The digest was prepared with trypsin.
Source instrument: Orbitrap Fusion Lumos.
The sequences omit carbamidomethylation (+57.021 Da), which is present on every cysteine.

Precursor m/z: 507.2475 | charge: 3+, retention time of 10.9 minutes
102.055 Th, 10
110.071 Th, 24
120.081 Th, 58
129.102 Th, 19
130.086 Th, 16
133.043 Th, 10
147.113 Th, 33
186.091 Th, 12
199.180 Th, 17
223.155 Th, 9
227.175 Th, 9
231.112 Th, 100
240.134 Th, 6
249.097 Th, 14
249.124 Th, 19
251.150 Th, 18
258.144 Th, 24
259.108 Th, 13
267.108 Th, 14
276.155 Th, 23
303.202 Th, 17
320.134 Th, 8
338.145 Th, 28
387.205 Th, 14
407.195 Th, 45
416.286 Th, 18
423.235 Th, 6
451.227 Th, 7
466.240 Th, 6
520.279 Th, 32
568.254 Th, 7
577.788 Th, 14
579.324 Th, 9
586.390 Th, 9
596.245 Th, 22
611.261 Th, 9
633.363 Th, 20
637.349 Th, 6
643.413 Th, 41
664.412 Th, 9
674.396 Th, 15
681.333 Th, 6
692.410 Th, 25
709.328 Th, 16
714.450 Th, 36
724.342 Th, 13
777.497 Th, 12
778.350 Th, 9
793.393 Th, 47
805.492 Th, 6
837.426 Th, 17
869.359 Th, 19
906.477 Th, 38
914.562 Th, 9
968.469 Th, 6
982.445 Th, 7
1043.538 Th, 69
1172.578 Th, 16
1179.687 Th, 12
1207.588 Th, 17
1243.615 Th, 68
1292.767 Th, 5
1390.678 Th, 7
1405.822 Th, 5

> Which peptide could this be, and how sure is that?
EFAEHICLLMEK (0.99)

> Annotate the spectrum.
| m/z | ion |
|---|---|
| 147.113 | y1 |
| 276.155 | y2 |
| 407.195 | y3 |
| 520.279 | y4 |
| 633.363 | y5 |
| 793.393 | y6 |
| 906.477 | y7 |
| 1043.538 | y8 |
| 1172.578 | y9 |
| 1243.615 | y10 |
| 1390.678 | y11 |
| 129.102 | y1-18 |
| 130.086 | y1-17 |
| 258.144 | y2-18 |
| 577.788 | y9-18(2+) |
| 259.108 | b2-18 |
| 596.245 | b5-18 |
| 709.328 | b6-18 |
| 869.359 | b7-18 |
| 982.445 | b8-18 |
| 102.055 | a1 |
| 249.124 | a2 |
| 199.180 | int LL-28 |
| 223.155 | int HI-28 |
| 227.175 | int LL |
| 249.097 | int EH-18 |
| 251.150 | int HI |
| 267.108 | int EH |
| 320.134 | int AEH-18 |
| 338.145 | int AEH |
| 387.205 | int ICL |
| 451.227 | int AEHI |
| 110.071 | immonium H |
| 120.081 | immonium F |
| 133.043 | immonium C(cam) |

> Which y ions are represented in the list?
y1, y2, y3, y4, y5, y6, y7, y8, y9, y10 and y11.

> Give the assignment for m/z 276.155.
m/z 276.155 is labelled y2, which refers to the last 2 residues (EK), charge 1+.

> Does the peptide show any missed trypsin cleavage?
None were missed.